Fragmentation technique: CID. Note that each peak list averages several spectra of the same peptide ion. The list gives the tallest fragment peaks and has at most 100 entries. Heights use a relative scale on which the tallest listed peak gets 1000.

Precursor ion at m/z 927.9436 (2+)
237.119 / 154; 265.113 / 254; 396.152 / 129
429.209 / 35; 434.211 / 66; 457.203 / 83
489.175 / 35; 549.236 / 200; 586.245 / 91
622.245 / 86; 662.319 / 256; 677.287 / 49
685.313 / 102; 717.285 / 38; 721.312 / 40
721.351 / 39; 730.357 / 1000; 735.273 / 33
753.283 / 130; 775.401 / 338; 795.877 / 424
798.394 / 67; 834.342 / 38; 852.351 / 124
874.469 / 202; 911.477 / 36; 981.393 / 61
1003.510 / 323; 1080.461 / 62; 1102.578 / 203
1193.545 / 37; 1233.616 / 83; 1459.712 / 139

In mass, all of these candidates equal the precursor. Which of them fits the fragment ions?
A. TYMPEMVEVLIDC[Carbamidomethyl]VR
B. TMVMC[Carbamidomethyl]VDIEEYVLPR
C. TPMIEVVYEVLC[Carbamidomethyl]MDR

A, namely TYMPEMVEVLIDC[Carbamidomethyl]VR. Matched b and y ions: 19 for A, 0 for B and 0 for C.

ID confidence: 99%
Peaks accounted for: 237.119 a2; 265.113 b2; 396.152 b3; 434.211 y3; 457.203 int PEMV; 489.175 int MPEM; 549.236 y4; 586.245 int PEMVE; 622.245 b5; 662.319 y5; 685.313 int PEMVEV; 721.351 y12-H2O++; 730.357 y12++; 735.273 b6-H2O; 753.283 b6; 775.401 y6; 795.877 y13++; 834.342 b7-H2O; 852.351 b7; 874.469 y7; 981.393 b8; 1003.510 y8; 1080.461 b9; 1102.578 y9; 1193.545 b10; 1233.616 y10; 1459.712 y12